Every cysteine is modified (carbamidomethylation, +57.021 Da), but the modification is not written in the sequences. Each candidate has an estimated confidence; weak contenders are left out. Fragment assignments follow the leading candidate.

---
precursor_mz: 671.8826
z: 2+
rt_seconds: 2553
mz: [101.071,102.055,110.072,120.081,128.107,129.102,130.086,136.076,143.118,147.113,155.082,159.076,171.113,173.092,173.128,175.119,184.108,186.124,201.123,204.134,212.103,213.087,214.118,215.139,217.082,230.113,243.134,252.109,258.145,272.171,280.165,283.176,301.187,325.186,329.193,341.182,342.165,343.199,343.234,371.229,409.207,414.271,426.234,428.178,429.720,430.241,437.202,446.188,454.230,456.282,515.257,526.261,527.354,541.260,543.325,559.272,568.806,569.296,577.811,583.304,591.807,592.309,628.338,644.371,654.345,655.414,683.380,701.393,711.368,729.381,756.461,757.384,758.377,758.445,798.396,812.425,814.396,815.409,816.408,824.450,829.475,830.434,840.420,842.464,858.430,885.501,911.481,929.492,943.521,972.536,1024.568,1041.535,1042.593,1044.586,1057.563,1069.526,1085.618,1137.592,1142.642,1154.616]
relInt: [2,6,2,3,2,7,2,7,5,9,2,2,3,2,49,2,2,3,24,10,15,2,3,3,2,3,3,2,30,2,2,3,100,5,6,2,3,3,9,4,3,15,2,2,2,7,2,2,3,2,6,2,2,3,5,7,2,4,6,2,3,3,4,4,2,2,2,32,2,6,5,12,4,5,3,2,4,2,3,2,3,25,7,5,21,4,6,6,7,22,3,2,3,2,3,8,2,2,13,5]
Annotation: {"147.11": "y1 +K", "204.13": "y2 +G", "301.19": "y3 +P", "414.27": "y4 +I", "527.35": "y5 +I", "655.41": "y6 +Q", "756.46": "y7 +T", "885.50": "y8 +E", "972.54": "y9 +S", "1085.62": "y10 +L", "1142.64": "y11 +G", "201.12": "b2 +SL", "258.15": "b3 +G", "371.23": "b4 +L", "816.41": "b8", "929.49": "b9 +I", "129.10": "y1-H2O", "130.09": "y1-NH3", "186.12": "y2-H2O", "283.18": "y3-H2O", "569.30": "b6-H2O", "798.40": "b8-H2O", "911.48": "b9-H2O", "1024.57": "b10-H2O", "173.13": "a2", "343.23": "a4", "143.12": "int(LG-CO)", "155.08": "int(PG)", "171.11": "int(LG)", "212.10": "int(TQ-H2O)", "217.08": "int(SE)", "230.11": "int(TQ)", "325.19": "int(TQI-H2O)", "343.20": "int(TQI)", "446.19": "int(SETQ)", "456.28": "int(TQII)", "101.07": "Q immonium", "102.06": "E immonium"}
Proposed sequence: SLGLSETQIIPGK (confident)
Mods: none
Calculated monoisotopic mass: 1341.7504 Da
Mass error: +0.2 ppm
Protein: Intermembrane lipid transfer protein VPS13B (VPS13B, Q7Z7G8)
Species: Homo sapiens

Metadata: The sample analysed here came from Homo sapiens. The study maps TNF-alpha signaling in A549 human lung carcinoma cells using SILAC-based quantitative proteomics: a phosphoproteome time course, ubiquitin remnant (diGly) profiling after 5 and 15 min TNF-alpha, and temporal pull-downs of the FLAG-TNF receptor signaling complex. A further SILAC pull-down compares the complex after SPATA2 knockdown with control siRNA. Each run holds a mix of SILAC-labelled conditions. SILAC-labelled A549 cells stimulated with TNF-alpha; tryptic digests enriched for phosphopeptides (TiO2) or diGly peptides (anti-K-GG, SCX fractions); FLAG-TNF receptor complex pull-downs separated by SDS-PAGE with in-gel digestion; LC-MS/MS on Q Exactive. The sample: strain: A549; material: cells; treatment: TNF-alpha; extract: FLAG-TNF receptor complex pull-down, in-gel digestion; method: SILAC labelling; fraction: 1. Peptides were produced with trypsin as the protease. Peptides were fragmented with HCD.